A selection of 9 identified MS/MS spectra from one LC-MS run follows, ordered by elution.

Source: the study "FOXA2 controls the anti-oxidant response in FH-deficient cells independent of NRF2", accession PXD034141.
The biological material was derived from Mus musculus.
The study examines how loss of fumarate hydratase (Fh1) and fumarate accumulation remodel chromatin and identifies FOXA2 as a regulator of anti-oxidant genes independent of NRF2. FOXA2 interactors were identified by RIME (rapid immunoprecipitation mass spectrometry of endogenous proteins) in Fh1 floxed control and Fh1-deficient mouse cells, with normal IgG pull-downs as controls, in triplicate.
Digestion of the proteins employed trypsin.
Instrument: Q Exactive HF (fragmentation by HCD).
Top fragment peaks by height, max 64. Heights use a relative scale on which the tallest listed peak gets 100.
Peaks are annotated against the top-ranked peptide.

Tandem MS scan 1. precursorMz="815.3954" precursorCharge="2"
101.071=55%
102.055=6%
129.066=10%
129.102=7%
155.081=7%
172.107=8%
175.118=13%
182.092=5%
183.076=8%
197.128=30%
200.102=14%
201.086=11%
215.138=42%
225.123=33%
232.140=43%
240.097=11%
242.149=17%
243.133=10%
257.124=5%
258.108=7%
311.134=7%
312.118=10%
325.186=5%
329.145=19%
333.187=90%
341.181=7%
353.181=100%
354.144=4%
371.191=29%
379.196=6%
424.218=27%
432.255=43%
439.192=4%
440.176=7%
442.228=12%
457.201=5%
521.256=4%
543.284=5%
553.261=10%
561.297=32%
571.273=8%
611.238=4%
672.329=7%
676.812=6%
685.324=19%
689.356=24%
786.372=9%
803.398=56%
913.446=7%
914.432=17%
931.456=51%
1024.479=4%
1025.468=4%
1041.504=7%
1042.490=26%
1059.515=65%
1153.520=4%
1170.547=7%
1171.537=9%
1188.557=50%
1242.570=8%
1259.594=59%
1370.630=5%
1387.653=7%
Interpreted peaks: y1 = 175.118, y2 = 232.140, y3 = 333.187, y4 = 432.255, y5 = 561.297, y6 = 689.356, y7 = 803.398, y8 = 931.456, y9 = 1059.515, y10 = 1188.557, y11 = 1259.594, y12 = 1387.653, b2 = 243.133, b3 = 371.191, b4 = 442.228, b5 = 571.273, y5-H2O = 543.284, y6-NH3 = 672.329, y7-NH3 = 786.372, y8-H2O = 913.446, y8-NH3 = 914.432, y9-H2O = 1041.504, y9-NH3 = 1042.490, y9-H2O²⁺ = 521.256, y10-H2O = 1170.547, y10-NH3 = 1171.537, y11-NH3 = 1242.570, y12-NH3 = 1370.630, y12-H2O²⁺ = 685.324, b2-H2O = 225.123, b3-H2O = 353.181, b4-H2O = 424.218, b5-H2O = 553.261, a1 = 102.055, a2 = 215.138, QA-CO internal = 172.107, AE-H2O internal = 183.076, QA internal = 200.102, AE internal = 201.086, EQ-H2O internal = 240.097, LQ internal = 242.149, QQ internal = 257.124, EQ internal = 258.108, QAE-H2O internal = 311.134, QAE internal = 329.145, QAEQ internal = 457.201, immonium Q = 101.071
Putative IDs:
* ELQAEQQNQEVTGR - 99%
Modified residues: none
Share of listed intensity explained: 90%
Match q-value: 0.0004
Protein match: Cingulin (Cgn, P59242)
Location: 631-644
Measured neutral mass: 1628.776 Da

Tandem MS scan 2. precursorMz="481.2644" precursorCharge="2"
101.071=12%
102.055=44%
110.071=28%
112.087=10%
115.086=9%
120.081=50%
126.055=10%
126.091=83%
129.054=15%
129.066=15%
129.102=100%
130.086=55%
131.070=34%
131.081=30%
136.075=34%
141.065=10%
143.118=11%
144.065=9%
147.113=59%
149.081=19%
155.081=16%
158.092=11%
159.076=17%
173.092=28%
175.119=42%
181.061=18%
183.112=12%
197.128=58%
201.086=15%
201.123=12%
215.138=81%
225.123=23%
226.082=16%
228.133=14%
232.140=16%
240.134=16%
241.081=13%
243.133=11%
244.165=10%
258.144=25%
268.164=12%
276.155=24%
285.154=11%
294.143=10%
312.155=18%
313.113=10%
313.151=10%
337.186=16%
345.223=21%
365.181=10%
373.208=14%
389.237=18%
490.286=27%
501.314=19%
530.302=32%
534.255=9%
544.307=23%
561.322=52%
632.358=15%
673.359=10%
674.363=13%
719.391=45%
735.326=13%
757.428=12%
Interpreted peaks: y1 = 147.113, y2 = 276.155, y3 = 389.237, y4 = 490.286, y5 = 561.322, y6 = 632.358, y7 = 719.391, b2 = 243.133, y1-H2O = 129.102, y1-NH3 = 130.086, y2-H2O = 258.144, b2-H2O = 225.123, b3-H2O = 312.155, a1 = 102.055, a2 = 215.138
Putative IDs:
* ELSAATLEK - 99%
Modified residues: none
Share of listed intensity explained: 39%
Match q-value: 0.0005
Protein match: Surfeit locus protein 6 (Surf6, P70279)
Location: 134-142
Measured neutral mass: 960.514 Da

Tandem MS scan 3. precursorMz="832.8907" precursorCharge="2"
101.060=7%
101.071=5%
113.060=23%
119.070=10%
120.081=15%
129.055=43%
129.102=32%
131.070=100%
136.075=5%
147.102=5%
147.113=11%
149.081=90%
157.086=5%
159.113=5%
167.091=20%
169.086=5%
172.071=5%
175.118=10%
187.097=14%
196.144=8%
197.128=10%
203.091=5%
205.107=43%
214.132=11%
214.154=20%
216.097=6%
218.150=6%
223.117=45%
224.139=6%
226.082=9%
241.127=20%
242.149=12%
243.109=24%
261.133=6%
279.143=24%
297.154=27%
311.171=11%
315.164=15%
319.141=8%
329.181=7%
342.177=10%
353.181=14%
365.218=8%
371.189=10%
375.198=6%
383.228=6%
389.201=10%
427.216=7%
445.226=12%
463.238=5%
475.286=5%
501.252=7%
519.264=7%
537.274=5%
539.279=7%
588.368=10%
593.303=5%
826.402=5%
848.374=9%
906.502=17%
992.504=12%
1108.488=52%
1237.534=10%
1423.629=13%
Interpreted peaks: y1 = 175.118, y3 = 375.198, y7 = 848.374, y9 = 1108.488, y10 = 1237.534, y12 = 1423.629, b2 = 242.149, b3 = 329.181, b2-H2O = 224.139, b3-H2O = 311.171, b5-H2O = 539.279, a1 = 101.071, a2 = 214.154, immonium Y = 136.075
Putative IDs:
* QLSVEPYSQEEAER - 99%
Modified residues: none
Share of listed intensity explained: 17%
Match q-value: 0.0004
Measured neutral mass: 1663.767 Da

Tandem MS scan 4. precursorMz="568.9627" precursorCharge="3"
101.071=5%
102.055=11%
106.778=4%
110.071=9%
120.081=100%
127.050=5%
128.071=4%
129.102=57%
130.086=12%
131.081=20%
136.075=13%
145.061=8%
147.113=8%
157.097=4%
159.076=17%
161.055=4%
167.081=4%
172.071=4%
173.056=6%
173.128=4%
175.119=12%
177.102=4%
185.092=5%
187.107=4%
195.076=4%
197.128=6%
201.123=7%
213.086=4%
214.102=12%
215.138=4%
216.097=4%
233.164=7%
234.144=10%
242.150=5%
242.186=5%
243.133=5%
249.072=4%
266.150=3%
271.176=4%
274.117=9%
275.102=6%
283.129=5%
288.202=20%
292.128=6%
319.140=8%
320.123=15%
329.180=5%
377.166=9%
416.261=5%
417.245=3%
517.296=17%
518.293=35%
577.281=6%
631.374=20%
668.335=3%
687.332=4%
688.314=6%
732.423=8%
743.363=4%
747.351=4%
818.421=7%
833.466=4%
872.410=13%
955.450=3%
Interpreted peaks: y1 = 175.119, y2 = 288.202, y3 = 417.245, y4 = 518.293, y5 = 631.374, y6 = 732.423, y7 = 833.466, b2 = 159.076, b7 = 743.363, b8 = 872.410, y2-NH3 = 271.176, b9-H2O = 955.450, a2 = 131.081, immonium E = 102.055
Putative IDs:
* SAEIRDAETTLTELR - 99%
Modified residues: none
Share of listed intensity explained: 28%
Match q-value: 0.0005
Protein match: Keratin, type I cytoskeletal 18 (Krt18, P05784)
Location: 279-293
Measured neutral mass: 1703.866 Da

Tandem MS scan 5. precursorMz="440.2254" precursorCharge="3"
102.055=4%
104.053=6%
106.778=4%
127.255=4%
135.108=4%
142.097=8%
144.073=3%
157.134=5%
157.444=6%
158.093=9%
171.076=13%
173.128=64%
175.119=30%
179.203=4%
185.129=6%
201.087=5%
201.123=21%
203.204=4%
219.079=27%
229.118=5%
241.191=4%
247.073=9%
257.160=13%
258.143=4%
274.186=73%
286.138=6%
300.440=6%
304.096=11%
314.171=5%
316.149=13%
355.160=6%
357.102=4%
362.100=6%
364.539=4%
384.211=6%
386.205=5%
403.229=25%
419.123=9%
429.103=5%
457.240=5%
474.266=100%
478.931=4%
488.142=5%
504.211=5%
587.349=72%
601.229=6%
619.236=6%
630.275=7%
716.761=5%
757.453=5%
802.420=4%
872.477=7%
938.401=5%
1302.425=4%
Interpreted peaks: y1 = 175.119, y2 = 274.186, y3 = 403.229, y4 = 474.266, y5 = 587.349, y7 = 757.453, y8 = 872.477, b2 = 201.123, b3 = 316.149, b6 = 619.236, y1-NH3 = 158.093, y2-NH3 = 257.160, y3-NH3 = 386.205, y4-NH3 = 457.240, b6-H2O = 601.229, a2 = 173.128, IA-CO internal = 157.134, IA internal = 185.129, AE internal = 201.087, DM-CO internal = 219.079, LD internal = 229.118, DM internal = 247.073, DGI internal = 286.138, MDG internal = 304.096, IAE internal = 314.171, DMD internal = 362.100, DMDG internal = 419.123, immonium E = 102.055, immonium M = 104.053
Putative IDs:
* SLDMDGIIAEVR - 99%
Modified residues: none
Share of listed intensity explained: 81%
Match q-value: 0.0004
Protein match: Keratin, type II cytoskeletal 8 (Krt8, P11679)
Location: 259-270
Measured neutral mass: 1317.654 Da

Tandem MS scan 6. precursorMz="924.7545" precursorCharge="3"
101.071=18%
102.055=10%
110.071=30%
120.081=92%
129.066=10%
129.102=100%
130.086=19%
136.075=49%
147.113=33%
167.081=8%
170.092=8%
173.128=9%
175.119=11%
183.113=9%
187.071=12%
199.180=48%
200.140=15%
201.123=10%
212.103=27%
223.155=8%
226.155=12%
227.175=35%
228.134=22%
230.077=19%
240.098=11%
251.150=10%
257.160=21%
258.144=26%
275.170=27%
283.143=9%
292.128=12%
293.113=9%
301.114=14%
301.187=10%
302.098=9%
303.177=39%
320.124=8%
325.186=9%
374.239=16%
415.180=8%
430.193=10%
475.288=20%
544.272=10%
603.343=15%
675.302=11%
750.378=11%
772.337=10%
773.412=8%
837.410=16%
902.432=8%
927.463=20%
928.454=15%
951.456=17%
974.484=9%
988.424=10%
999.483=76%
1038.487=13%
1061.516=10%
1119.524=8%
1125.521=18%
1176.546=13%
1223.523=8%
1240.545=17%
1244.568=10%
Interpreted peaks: y1 = 147.113, y2 = 275.170, y3 = 374.239, y4 = 475.288, y5 = 603.343, y6 = 750.378, y7 = 837.410, y8 = 951.456, y9 = 1038.487, y10 = 1125.521, y11 = 1240.545, b2 = 227.175, b7 = 772.337, b10 = 1119.524, y1-H2O = 129.102, y1-NH3 = 130.086, y2-H2O = 257.160, y2-NH3 = 258.144, y7-CH4SO = 773.412, y9-CH4SO = 974.484, y10-CH4SO = 1061.516, y11-CH4SO = 1176.546, y11-NH3 = 1223.523, b9-H2O = 988.424, a2 = 199.180, NDA internal = 301.114, EDG internal = 302.098, LEDG internal = 415.180, SLND internal = 430.193, immonium Q = 101.071, immonium E = 102.055, immonium F = 120.081
Putative IDs:
* LLEDGEDFSLNDALDSSNSM(+15.99)QTVQK - 99%
Modified residues: oxidation on M20
Share of listed intensity explained: 57%
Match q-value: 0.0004
Protein match: Keratin, type I cytoskeletal 18 (Krt18, P05784)
Location: 376-400
Measured neutral mass: 2771.242 Da

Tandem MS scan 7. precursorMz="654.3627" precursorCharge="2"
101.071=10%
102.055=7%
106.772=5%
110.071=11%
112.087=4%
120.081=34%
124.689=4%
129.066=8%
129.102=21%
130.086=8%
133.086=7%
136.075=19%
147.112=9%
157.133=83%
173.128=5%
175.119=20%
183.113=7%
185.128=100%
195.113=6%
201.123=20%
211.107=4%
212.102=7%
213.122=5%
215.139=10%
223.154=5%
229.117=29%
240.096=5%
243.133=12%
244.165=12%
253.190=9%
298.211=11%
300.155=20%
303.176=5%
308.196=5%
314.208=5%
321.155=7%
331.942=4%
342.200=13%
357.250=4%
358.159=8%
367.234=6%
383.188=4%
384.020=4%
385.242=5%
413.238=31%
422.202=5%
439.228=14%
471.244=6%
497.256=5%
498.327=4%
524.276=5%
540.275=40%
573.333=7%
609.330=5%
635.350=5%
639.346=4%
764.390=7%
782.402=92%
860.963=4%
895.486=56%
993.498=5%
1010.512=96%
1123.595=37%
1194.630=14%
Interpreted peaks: y1 = 175.119, y3 = 439.228, y4 = 540.275, y6 = 782.402, y7 = 895.486, y8 = 1010.512, y9 = 1123.595, y10 = 1194.630, b2 = 185.128, b3 = 298.211, b4 = 413.238, y2-NH3 = 321.155, y3-NH3 = 422.202, y5-H2O = 635.350, y6-H2O = 764.390, y6-NH3²⁺ = 383.188, a2 = 157.133, a4 = 385.242, LD-CO internal = 201.123, IT internal = 215.139, LD internal = 229.117, IE internal = 243.133, ALD internal = 300.155, LDI internal = 342.200, DIE internal = 358.159, LDIE internal = 471.244, immonium E = 102.055, immonium R-NH3 = 112.087, immonium Y = 136.075
Putative IDs:
* LALDIEITTYR - 99%
Modified residues: none
Share of listed intensity explained: 75%
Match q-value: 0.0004
Protein match: Keratin, type II cytoskeletal 8 (Krt8, P11679)
Location: 388-398
Measured neutral mass: 1306.711 Da

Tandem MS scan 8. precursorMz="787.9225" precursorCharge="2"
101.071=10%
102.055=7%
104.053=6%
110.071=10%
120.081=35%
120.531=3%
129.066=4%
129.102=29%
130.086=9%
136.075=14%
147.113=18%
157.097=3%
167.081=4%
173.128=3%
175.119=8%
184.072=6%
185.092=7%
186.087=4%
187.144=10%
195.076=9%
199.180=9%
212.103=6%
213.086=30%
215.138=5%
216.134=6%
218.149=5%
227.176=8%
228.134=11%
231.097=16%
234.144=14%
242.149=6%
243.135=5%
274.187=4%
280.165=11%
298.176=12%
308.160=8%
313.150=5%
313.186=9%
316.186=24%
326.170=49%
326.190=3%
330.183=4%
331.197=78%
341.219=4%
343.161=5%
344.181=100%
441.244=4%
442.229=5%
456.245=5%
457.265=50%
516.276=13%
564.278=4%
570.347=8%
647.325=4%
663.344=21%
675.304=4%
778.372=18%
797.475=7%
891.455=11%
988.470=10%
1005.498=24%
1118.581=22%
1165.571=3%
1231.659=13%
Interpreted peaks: y1 = 147.113, y2 = 234.144, y3 = 331.197, y5 = 516.276, y6 = 663.344, y7 = 778.372, y8 = 891.455, y9 = 1005.498, y10 = 1118.581, y11 = 1231.659, b2 = 231.097, b3 = 344.181, b4 = 457.265, b5 = 570.347, b7 = 797.475, y1-H2O = 129.102, y1-NH3 = 130.086, y2-H2O = 216.134, y3-H2O = 313.186, y4-H2O = 441.244, y4-NH3 = 442.229, y9-NH3 = 988.470, b2-H2O = 213.086, b3-H2O = 326.170, a1 = 102.055, a3 = 316.186, PS-CO internal = 157.097, PS-H2O internal = 167.081, PS internal = 185.092, GQ internal = 186.087, TI-CO internal = 187.144, IL-CO internal = 199.180, TI internal = 215.138, IL internal = 227.176, LN internal = 228.134, QPS internal = 313.150, LLN internal = 341.219, NLD internal = 343.161, LNLD internal = 456.245, immonium Q = 101.071, immonium F = 120.081
Putative IDs:
* (+42.01)-STILLNLDFGQPSK - 99%
Modified residues: acetylation on the N-terminus
Share of listed intensity explained: 83%
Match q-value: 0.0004
Protein match: Interferon-stimulated 20 kDa exonuclease-like 2 (Isg20l2, Q3U1G5)
Location: 2-15
Measured neutral mass: 1573.830 Da

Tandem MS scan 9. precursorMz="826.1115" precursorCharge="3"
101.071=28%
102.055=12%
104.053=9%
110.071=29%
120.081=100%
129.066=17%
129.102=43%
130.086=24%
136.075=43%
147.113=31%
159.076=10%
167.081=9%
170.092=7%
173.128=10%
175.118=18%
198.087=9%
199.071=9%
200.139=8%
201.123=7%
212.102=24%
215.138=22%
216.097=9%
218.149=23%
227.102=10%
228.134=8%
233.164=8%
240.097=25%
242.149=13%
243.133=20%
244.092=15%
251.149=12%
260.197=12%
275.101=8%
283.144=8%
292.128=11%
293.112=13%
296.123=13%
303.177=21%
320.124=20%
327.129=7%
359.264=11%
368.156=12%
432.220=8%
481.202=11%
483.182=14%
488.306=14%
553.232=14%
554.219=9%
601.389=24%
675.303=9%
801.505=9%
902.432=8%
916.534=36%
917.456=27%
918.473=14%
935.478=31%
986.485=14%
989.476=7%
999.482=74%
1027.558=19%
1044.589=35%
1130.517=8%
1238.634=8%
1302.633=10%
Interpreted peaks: y1 = 147.113, y2 = 260.197, y3 = 359.264, y4 = 488.306, y5 = 601.389, y7 = 801.505, y8 = 916.534, y9 = 1044.589, b2 = 243.133, b8 = 935.478, y1-H2O = 129.102, y1-NH3 = 130.086, y9-NH3 = 1027.558, a1 = 102.055, a2 = 215.138, HLDD internal = 481.202, immonium Q = 101.071, immonium H = 110.071
Putative IDs:
* ELLVHLDDPESAIQDTVLEVLK - 90%
Modified residues: none
Share of listed intensity explained: 36%
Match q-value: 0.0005
Protein match: Dynein axonemal assembly factor 5 (Dnaaf5, B9EJR8)
Location: 791-812
Measured neutral mass: 2475.313 Da